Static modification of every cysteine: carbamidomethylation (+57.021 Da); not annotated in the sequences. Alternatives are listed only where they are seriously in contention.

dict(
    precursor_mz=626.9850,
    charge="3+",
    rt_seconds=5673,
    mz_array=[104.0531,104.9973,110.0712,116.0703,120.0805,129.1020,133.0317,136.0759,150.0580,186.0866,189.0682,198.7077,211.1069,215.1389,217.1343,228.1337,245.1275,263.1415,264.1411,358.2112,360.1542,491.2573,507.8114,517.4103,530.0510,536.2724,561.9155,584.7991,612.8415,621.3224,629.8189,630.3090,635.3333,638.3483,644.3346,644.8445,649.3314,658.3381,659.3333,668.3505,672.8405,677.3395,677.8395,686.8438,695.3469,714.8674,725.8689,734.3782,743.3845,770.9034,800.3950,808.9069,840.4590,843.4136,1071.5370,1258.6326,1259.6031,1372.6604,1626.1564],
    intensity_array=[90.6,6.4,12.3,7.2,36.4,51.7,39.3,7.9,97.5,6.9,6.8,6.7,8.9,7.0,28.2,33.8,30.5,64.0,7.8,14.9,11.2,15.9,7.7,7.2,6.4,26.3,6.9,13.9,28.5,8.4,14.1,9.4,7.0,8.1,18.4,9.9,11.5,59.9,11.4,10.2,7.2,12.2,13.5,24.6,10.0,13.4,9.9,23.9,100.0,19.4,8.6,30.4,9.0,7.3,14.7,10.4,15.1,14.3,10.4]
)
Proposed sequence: INKEKAGQSDPFLGMIM [very high]
Chemical formula: C82H135N21O25S2; Calculated mass: 1877.9379 Da; Error: -2.5 ppm; Cleavages seen: 8 of 16; From protein: NAD-dependent protein deacetylase sirtuin-2 (SIRT2, Q8IXJ6); Location: 285-301; Species: Homo sapiens; Cleavage: one end was not made by the enzyme; Order not fixed by the main ion series: I1-N2, K3-D10
Peak annotations:
104.0531 → imm M
120.0805 → imm F
150.0580 → y1
186.0866 → GQ internal
189.0682 → GM internal
211.1069 → b2-NH3
217.1343 → PF-CO internal
228.1337 → b2
245.1275 → PF internal
263.1415 → y2
358.2112 → PFL internal
360.1542 → DPF internal
536.2724 → b10 2+
584.7991 → b11 2+
649.3314 → b12-H2O 2+
658.3381 → b12 2+
714.8674 → b13 2+
734.3782 → b14-H2O 2+
743.3845 → b14 2+
800.3950 → b15-NH3 2+
808.9069 → b15 2+
1071.5370 → b10

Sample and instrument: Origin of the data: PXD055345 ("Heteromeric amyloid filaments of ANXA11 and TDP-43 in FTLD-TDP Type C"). Sampled organism(s): Homo sapiens. Sample conditions: material: prefrontal cortex, sarkosyl-insoluble filament extract; clinical group: FTLD-TDP type C; extract: sarkosyl-insoluble, chymotrypsin digest; fraction: 5. Digestion was done with chymotrypsin. MS/MS on Q Exactive Plus, fragmentation by HCD.